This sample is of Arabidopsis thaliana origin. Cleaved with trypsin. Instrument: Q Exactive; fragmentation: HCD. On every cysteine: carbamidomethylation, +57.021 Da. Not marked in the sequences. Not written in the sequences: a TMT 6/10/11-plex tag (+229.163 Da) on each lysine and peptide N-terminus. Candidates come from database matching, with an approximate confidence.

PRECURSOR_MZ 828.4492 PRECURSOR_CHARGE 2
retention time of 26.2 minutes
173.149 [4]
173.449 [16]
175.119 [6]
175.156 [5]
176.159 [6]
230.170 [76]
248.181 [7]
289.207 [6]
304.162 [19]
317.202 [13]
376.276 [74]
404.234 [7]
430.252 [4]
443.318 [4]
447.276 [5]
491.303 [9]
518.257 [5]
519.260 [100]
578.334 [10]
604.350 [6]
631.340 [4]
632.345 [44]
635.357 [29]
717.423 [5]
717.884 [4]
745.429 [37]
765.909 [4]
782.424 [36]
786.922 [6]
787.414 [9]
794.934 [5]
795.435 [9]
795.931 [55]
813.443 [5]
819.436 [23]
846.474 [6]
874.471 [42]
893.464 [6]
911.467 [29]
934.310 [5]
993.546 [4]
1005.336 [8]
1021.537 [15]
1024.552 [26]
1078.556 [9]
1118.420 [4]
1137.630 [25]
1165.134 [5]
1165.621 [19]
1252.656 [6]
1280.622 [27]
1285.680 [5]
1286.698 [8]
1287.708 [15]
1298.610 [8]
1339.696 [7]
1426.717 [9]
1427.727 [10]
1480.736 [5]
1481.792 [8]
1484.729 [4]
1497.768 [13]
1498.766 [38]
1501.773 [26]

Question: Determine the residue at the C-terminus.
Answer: K (lysine).

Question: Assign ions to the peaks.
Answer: 376.276 y1 | 491.303 y2 | 578.334 y3 | 635.357 y4 | 782.424 y5 | 911.467 y6 | 1024.552 y7 | 1137.630 y8 | 1252.656 y9 | 1339.696 y10 | 317.202 b1 | 404.234 b2 | 519.260 b3 | 632.345 b4 | 745.429 b5 | 874.471 b6 | 1021.537 b7 | 1078.556 b8 | 1280.622 b10 | 893.464 y6-H2O | 289.207 a1 | 604.350 a4 | 846.474 a6 | 993.546 a7 | 819.436 precursor-H2O^2+ | 230.170 cleaved tag

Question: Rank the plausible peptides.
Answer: SSDIIEFGSDK (99%)

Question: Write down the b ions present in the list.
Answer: b1, b2, b3, b4, b5, b6, b7, b8 and b10.